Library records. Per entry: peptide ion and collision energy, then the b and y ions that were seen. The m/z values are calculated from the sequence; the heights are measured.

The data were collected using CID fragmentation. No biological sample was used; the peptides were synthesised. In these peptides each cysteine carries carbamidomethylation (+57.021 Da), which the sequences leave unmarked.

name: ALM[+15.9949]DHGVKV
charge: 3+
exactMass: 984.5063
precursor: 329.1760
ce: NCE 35
mz_array: [118.086, 173.128, 185.128, 201.639, 246.181, 270.169, 292.628, 321.139, 345.250, 370.673, 401.200, 434.721, 447.191, 457.742, 539.330, 584.250, 641.271, 654.357, 740.340]
intensity_array: [3, 1, 16, 1, 3, 3, 4, 12, 1, 1, 100, 8, 1, 37, 2, 1, 1, 1, 1]
assignment: ["y(1)", "y(3)²⁺", "b(2)", "y(4)²⁺", "y(2)", "y(5)²⁺", "b(5)²⁺", "b(6)²⁺", "y(3)", "b(7)²⁺", "y(7)²⁺", "b(8)²⁺", "b(4)", "y(8)²⁺", "y(5)", "b(5)", "b(6)", "y(6)", "b(7)"]

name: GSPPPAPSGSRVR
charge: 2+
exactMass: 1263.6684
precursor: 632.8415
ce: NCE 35
mz_array: [242.114, 274.187, 331.191, 339.166, 379.717, 415.236, 436.219, 463.762, 496.251, 507.256, 512.288, 517.320, 545.786, 560.815, 604.309, 604.331, 661.374, 691.341, 748.362, 758.427, 829.464, 835.394, 926.517, 991.496, 1023.569, 1090.564, 1207.654]
intensity_array: [1, 2, 3, 7, 2, 1, 1, 10, 4, 3, 16, 8, 4, 100, 20, 20, 1, 1, 1, 13, 3, 2, 9, 2, 10, 7, 1]
assignment: ["b(3)", "y(2)", "y(6)²⁺", "b(4)", "y(7)²⁺", "y(8)²⁺", "b(5)", "y(9)²⁺", "b(11)²⁺", "b(6)", "y(10)²⁺", "y(4)", "b(12)²⁺", "y(11)²⁺", "b(7)", "y(12)²⁺", "y(6)", "b(8)", "b(9)", "y(7)", "y(8)", "b(10)", "y(9)", "b(11)", "y(10)", "b(12)", "y(12)"]

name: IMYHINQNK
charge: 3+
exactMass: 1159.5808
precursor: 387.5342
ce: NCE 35
mz_array: [131.081, 147.113, 195.111, 245.132, 252.132, 261.156, 273.131, 308.674, 329.673, 377.204, 408.195, 450.723, 458.735, 503.257, 507.745, 524.256, 545.254, 616.341, 658.338, 753.400, 772.381, 900.440, 916.464]
intensity_array: [1, 1, 1, 10, 1, 1, 1, 2, 1, 6, 1, 1, 100, 3, 1, 72, 2, 3, 1, 1, 1, 1, 1]
assignment: ["y(2)²⁺", "y(1)", "y(3)²⁺", "b(2)", "y(4)²⁺", "y(2)", "b(4)²⁺", "y(5)²⁺", "b(5)²⁺", "y(6)²⁺", "b(3)", "b(7)²⁺", "y(7)²⁺", "y(4)", "b(8)²⁺", "y(8)²⁺", "b(4)", "y(5)", "b(5)", "y(6)", "b(6)", "b(7)", "y(7)"]

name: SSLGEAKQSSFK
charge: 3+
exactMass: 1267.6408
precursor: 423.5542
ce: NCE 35
mz_array: [147.113, 175.071, 191.110, 288.155, 294.181, 298.656, 337.179, 345.177, 362.703, 381.213, 398.222, 401.209, 444.725, 462.743, 468.245, 474.219, 488.241, 491.254, 545.257, 547.796, 561.775, 591.312, 596.304, 673.352, 724.399, 795.436, 801.410, 888.442, 924.479, 975.474]
intensity_array: [5, 8, 1, 1, 1, 1, 2, 1, 1, 1, 13, 1, 1, 1, 2, 1, 1, 26, 1, 100, 1, 10, 14, 1, 1, 1, 1, 1, 1, 1]
assignment: ["y(1)", "b(2)", "y(3)²⁺", "b(3)", "y(2)", "y(5)²⁺", "b(7)²⁺", "b(4)", "y(6)²⁺", "y(3)", "y(7)²⁺", "b(8)²⁺", "b(9)²⁺", "y(8)²⁺", "y(4)", "b(5)", "b(10)²⁺", "y(9)²⁺", "b(6)", "y(10)²⁺", "b(11)²⁺", "y(11)²⁺", "y(5)", "b(7)", "y(6)", "y(7)", "b(8)", "b(9)", "y(8)", "b(10)"]

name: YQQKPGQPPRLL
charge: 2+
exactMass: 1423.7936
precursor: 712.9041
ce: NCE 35
mz_array: [245.186, 292.129, 362.229, 401.287, 420.188, 439.266, 464.238, 498.340, 503.314, 548.283, 567.343, 590.815, 595.393, 631.372, 645.336, 647.357, 702.357, 723.451, 780.473, 830.416, 877.525, 927.468, 1005.620, 1024.521, 1133.679, 1180.622, 1261.738]
intensity_array: [1, 7, 1, 1, 6, 1, 1, 2, 3, 2, 2, 4, 37, 2, 1, 3, 1, 1, 4, 14, 100, 1, 10, 1, 6, 1, 1]
assignment: ["y(2)", "b(2)", "y(6)²⁺", "y(3)", "b(3)", "y(8)²⁺", "b(8)²⁺", "y(4)", "y(9)²⁺", "b(4)", "y(10)²⁺", "b(10)²⁺", "y(5)", "y(11)²⁺", "b(5)", "b(11)²⁺", "b(6)", "y(6)", "y(7)", "b(7)", "y(8)", "b(8)", "y(9)", "b(9)", "y(10)", "b(10)", "y(11)"]

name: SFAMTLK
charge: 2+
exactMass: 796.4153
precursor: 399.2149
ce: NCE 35
mz_array: [147.113, 235.108, 260.197, 282.165, 306.145, 355.699, 361.245, 437.185, 492.285, 538.233, 563.322, 651.317, 710.391]
intensity_array: [1, 36, 1, 1, 5, 2, 3, 1, 7, 1, 100, 1, 1]
assignment: ["y(1)", "b(2)", "y(2)", "y(5)²⁺", "b(3)", "y(6)²⁺", "y(3)", "b(4)", "y(4)", "b(5)", "y(5)", "b(6)", "y(6)"]

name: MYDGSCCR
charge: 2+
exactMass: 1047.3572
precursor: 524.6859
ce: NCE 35
mz_array: [175.119, 295.111, 320.121, 335.150, 377.634, 410.138, 459.166, 467.159, 495.180, 554.192, 582.212, 714.222, 754.261, 874.253, 917.324]
intensity_array: [5, 28, 3, 1, 5, 6, 16, 7, 9, 1, 1, 1, 100, 1, 17]
assignment: ["y(1)", "b(2)", "y(5)²⁺", "y(2)", "y(6)²⁺", "b(3)", "y(7)²⁺", "b(4)", "y(3)", "b(5)", "y(4)", "b(6)", "y(6)", "b(7)", "y(7)"]

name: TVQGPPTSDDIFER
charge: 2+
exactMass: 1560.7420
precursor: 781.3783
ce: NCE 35
mz_array: [304.162, 329.182, 386.203, 441.204, 451.230, 483.256, 540.254, 564.314, 580.309, 588.780, 617.291, 679.341, 681.320, 681.357, 730.854, 768.389, 794.368, 881.400, 883.416, 982.448, 998.443, 1079.500, 1111.527, 1176.553, 1233.575, 1258.595, 1361.633, 1387.638]
intensity_array: [3, 5, 4, 1, 12, 1, 1, 4, 1, 34, 5, 5, 100, 100, 2, 1, 5, 11, 2, 3, 2, 8, 4, 30, 41, 1, 3, 2]
assignment: ["y(2)", "b(3)", "b(4)", "y(7)²⁺", "y(3)", "b(5)", "y(9)²⁺", "y(4)", "b(6)", "y(10)²⁺", "y(11)²⁺", "y(5)", "y(12)²⁺", "b(7)", "y(13)²⁺", "b(8)", "y(6)", "y(7)", "b(9)", "y(8)", "b(10)", "y(9)", "b(11)", "y(10)", "y(11)", "b(12)", "y(12)", "b(13)"]

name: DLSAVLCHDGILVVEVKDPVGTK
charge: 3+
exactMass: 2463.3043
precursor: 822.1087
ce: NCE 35
mz_array: [248.160, 305.182, 308.669, 316.150, 372.716, 387.187, 404.250, 422.250, 486.256, 501.303, 506.232, 534.743, 536.306, 585.840, 591.285, 599.340, 616.330, 642.382, 647.827, 697.361, 727.435, 744.425, 759.371, 784.948, 811.416, 843.493, 853.478, 860.951, 896.429, 924.998, 933.493, 972.536, 982.512, 990.035, 1011.456, 1031.038, 1039.569, 1068.478, 1071.604, 1075.088, 1080.572, 1118.604, 1159.607, 1170.673, 1181.562, 1283.757, 1294.646, 1393.714, 1396.841, 1453.862, 1492.783, 1568.889, 1621.825, 1705.948, 1720.894]
intensity_array: [1, 4, 1, 1, 1, 3, 1, 3, 8, 45, 1, 1, 9, 5, 6, 5, 17, 6, 15, 22, 9, 15, 5, 16, 6, 12, 15, 5, 5, 11, 56, 21, 100, 88, 8, 6, 26, 6, 17, 6, 6, 21, 6, 9, 17, 6, 9, 9, 1, 3, 4, 1, 2, 1, 2]
assignment: ["y(2)", "y(3)", "y(6)²⁺", "b(3)", "y(7)²⁺", "b(4)", "y(4)", "y(8)²⁺", "b(5)", "y(5)", "b(9)²⁺", "b(10)²⁺", "y(10)²⁺", "y(11)²⁺", "b(11)²⁺", "b(6)", "y(6)", "y(12)²⁺", "b(12)²⁺", "b(13)²⁺", "y(14)²⁺", "y(7)", "b(7)", "y(15)²⁺", "b(15)²⁺", "y(8)", "y(16)²⁺", "b(16)²⁺", "b(8)", "b(17)²⁺", "y(17)²⁺", "y(9)", "b(18)²⁺", "y(18)²⁺", "b(9)", "b(19)²⁺", "y(19)²⁺", "b(10)", "y(10)", "y(20)²⁺", "b(20)²⁺", "y(21)²⁺", "b(22)²⁺", "y(11)", "b(11)", "y(12)", "b(12)", "b(13)", "y(13)", "y(14)", "b(14)", "y(15)", "b(15)", "y(16)", "b(16)"]

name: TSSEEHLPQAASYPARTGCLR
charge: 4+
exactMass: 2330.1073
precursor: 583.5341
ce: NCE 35
mz_array: [175.119, 189.087, 253.131, 276.119, 288.203, 310.836, 336.135, 365.191, 392.677, 394.201, 405.162, 417.224, 417.880, 441.204, 441.559, 465.751, 484.246, 505.233, 505.255, 534.204, 540.751, 547.282, 554.291, 575.945, 576.270, 590.798, 599.977, 606.303, 609.627, 619.786, 626.317, 628.634, 642.992, 661.835, 671.263, 686.006, 701.318, 725.865, 744.027, 749.844, 774.391, 784.347, 785.363, 830.933, 833.441, 863.413, 881.400, 899.462, 913.937, 930.494, 942.448, 963.984, 1009.458, 1028.505, 1079.005, 1080.496, 1093.557, 1238.565, 1401.628]
intensity_array: [3, 16, 1, 2, 1, 7, 1, 4, 2, 3, 6, 3, 8, 5, 5, 72, 6, 20, 20, 5, 41, 28, 17, 13, 13, 52, 17, 4, 2, 5, 100, 3, 37, 65, 7, 53, 4, 25, 63, 8, 57, 28, 11, 3, 1, 2, 3, 2, 2, 1, 1, 1, 2, 1, 1, 1, 1, 1, 1]
assignment: ["y(1)", "b(2)", "y(4)²⁺", "b(3)", "y(2)", "y(8)³⁺", "b(6)²⁺", "y(9)³⁺", "b(7)²⁺", "y(10)³⁺", "b(4)", "y(7)²⁺", "y(11)³⁺", "b(8)²⁺", "y(12)³⁺", "y(8)²⁺", "y(13)³⁺", "b(9)²⁺", "y(4)", "b(5)", "b(10)²⁺", "y(9)²⁺", "y(15)³⁺", "b(16)³⁺", "b(11)²⁺", "y(10)²⁺", "y(16)³⁺", "y(5)", "b(17)³⁺", "b(12)²⁺", "y(11)²⁺", "b(18)³⁺", "y(17)³⁺", "y(12)²⁺", "b(6)", "y(18)³⁺", "b(13)²⁺", "y(13)²⁺", "y(20)³⁺", "b(14)²⁺", "y(14)²⁺", "b(7)", "b(15)²⁺", "y(15)²⁺", "y(7)", "b(16)²⁺", "b(8)", "y(16)²⁺", "b(17)²⁺", "y(8)", "b(18)²⁺", "y(17)²⁺", "b(9)", "y(18)²⁺", "b(20)²⁺", "b(10)", "y(9)", "b(12)", "b(13)"]